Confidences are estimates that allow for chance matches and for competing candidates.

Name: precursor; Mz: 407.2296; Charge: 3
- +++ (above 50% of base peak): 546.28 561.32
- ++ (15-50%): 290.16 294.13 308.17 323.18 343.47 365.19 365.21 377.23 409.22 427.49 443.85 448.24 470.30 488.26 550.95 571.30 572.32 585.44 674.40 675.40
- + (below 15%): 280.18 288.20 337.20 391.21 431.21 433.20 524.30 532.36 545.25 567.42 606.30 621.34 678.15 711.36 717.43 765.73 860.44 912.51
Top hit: HGITHIIC(+57.02)IR (confidence 99%)
PTMs: carbamidomethylation on C8 | Chemical formula: C53H90N18O13S | Monoisotopic mass: 1218.6655 Da | Error: +1.2 ppm | Matched intensity: 43% | Backbone bonds with an ion: 6 of 9 | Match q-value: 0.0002 | Order taken from the database: H1-I3, I9-R10
Identified fragments:
a3	280.18
y2	288.20
b3-H2O	290.16
b3	308.17
b4	409.22
y3-NH3	431.21
y3	448.24
b5	546.28
y4	561.32
y5	674.40
y7	912.51

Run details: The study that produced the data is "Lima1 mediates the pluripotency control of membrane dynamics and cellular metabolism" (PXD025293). Taxon: Mus musculus. Protein cleavage by trypsin. Spectrometer: timsTOF Pro. Processing: isotope clusters collapsed and converted to charge 1; other peaks left as measured.